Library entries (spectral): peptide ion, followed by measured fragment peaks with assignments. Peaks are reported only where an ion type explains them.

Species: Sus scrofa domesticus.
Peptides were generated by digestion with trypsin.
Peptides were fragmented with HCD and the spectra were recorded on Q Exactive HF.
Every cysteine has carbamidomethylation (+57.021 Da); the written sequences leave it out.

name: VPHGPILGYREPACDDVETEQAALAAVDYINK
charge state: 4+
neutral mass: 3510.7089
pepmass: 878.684
#M/Z	RelativeIntensity	Annotation
1253.5786	0.20	b23^2
1218.0713	0.16	b22^2
1148.6324	0.10	y11
1118.5341	0.36	b20^2
1109.5143	0.10	b20-18^2
1077.5901	0.21	y10
1053.9929	0.34	b19^2
1044.9888	0.28	b19-18^2
1006.5587	0.44	y9
1003.4749	1.00	b18^2
938.9576	0.76	b17^2
893.4712	0.81	y8
889.4185	0.87	b16^2
831.9011	0.14	b15^2
822.4362	0.63	y7
812.3757	0.22	b22^3
774.3881	0.15	b14^2
751.4000	0.44	y6
703.0005	0.11	b19^3
694.3760	0.12	b13^2
652.3301	0.32	y5
593.2785	0.17	b16^3
537.3042	0.31	y4
378.1647	0.09	internal VDY
374.2403	0.18	y3
359.1577	0.18	internal TEQ
334.1881	0.18	b3
261.1561	0.36	y2
256.1639	0.10	internal AAL
231.0975	0.23	internal ET
213.0870	0.17	internal ET-18
203.1021	0.09	internal ET-28
200.1035	0.08	internal QA
185.1288	0.10	internal AL
157.1335	0.08	internal AL-28
136.0756	0.13	imm Y
129.1026	0.11	y1-18
102.0554	0.16	imm E
101.0714	0.17	imm Q
Probability: 99%

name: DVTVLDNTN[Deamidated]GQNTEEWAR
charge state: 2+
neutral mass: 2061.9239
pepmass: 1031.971
#M/Z	RelativeIntensity	Annotation
1648.7302	0.10	y14
1535.6296	0.21	y13
1518.5973	0.08	y13-17
1420.5964	0.19	y12
1205.5167	0.41	y10
1090.4912	0.51	y9
1073.4694	0.08	y9-17
905.4110	0.16	y7
791.3683	0.14	y6
690.3245	0.10	y5
561.2791	0.21	y4
432.2358	0.22	y3
429.2324	0.12	internal TVLD
415.2182	0.22	b4
397.2073	0.79	b4-18
387.2222	0.07	a4
316.1504	0.68	b3
298.1398	1.00	b3-18
258.1250	0.06	internal WA
246.1562	0.18	y2
215.1026	0.39	b2
201.1233	0.27	internal VT
187.1084	0.31	a2
175.1196	0.13	y1
173.1283	0.14	internal VT-28
Probability: 99%

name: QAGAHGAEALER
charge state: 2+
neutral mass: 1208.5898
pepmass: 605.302
#M/Z	RelativeIntensity	Annotation
1010.5005	0.24	y10
953.4734	0.07	y9
882.4399	0.35	y8
776.3287	0.05	b9-17
745.3843	1.00	y7
705.2956	0.04	b8-17
688.3638	0.18	y6
617.3218	0.11	y5
596.7916	0.64	p-17^2
596.2964	0.37	p-18^2
576.2574	0.04	b7-17
541.2736	0.07	y11^2
505.7538	0.10	y10^2
505.2149	0.06	b6-17
488.2897	0.15	y4
471.2561	0.08	y4-17
448.1946	0.17	b5-17
441.7259	0.42	y8^2
432.7190	0.04	y8-18^2
310.1516	0.12	b4-18
304.1636	0.04	y2
266.1247	0.04	internal GAH
257.1254	0.07	b3
240.0982	0.08	b3-17
239.1136	0.09	b3-18
200.1030	0.08	b2
195.0876	0.07	internal HG
183.0766	0.05	b2-17
182.0924	0.11	b2-18
175.1192	0.28	y1
172.1082	0.07	a2
158.0922	0.05	y1-17
110.0718	0.38	imm H
Probability: 99%